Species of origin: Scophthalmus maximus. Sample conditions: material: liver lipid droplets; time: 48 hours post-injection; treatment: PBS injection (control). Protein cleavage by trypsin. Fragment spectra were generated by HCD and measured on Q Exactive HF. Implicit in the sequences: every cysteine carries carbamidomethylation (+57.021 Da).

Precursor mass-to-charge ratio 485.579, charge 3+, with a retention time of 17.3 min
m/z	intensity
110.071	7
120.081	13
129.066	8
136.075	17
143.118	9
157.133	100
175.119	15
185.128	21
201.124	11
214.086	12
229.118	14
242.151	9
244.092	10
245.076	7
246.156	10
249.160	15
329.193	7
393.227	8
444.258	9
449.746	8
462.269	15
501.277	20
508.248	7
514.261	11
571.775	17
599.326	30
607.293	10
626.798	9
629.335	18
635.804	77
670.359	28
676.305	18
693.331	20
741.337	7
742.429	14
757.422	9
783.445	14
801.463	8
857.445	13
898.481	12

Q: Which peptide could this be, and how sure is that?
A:
- AIGADEDLAHSSIR (prob. 99%)

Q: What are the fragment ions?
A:
  157.133 a2
  635.804 y12(2+)
  599.326 y5
  670.359 y6
  185.128 b2
  571.775 y10(2+)
  462.269 y4
  175.119 y1
  783.445 y7
  229.118 internal DL
  898.481 y8
  201.124 internal SI
  514.261 y9(2+)
  607.293 y11(2+)
  244.092 internal GAD
  444.258 y4-H2O
  626.798 y12-H2O(2+)
  242.151 b3
  129.066 internal GA
  449.746 y8(2+)
  110.071 H immonium
  245.076 internal DE

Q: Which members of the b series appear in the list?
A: b2 and b3.

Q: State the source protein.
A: Cysteine desulfurase (SMAX5B_002787, A0A2U9BF05), residues 386 to 399; the same sequence is also encoded elsewhere (other genes: 1).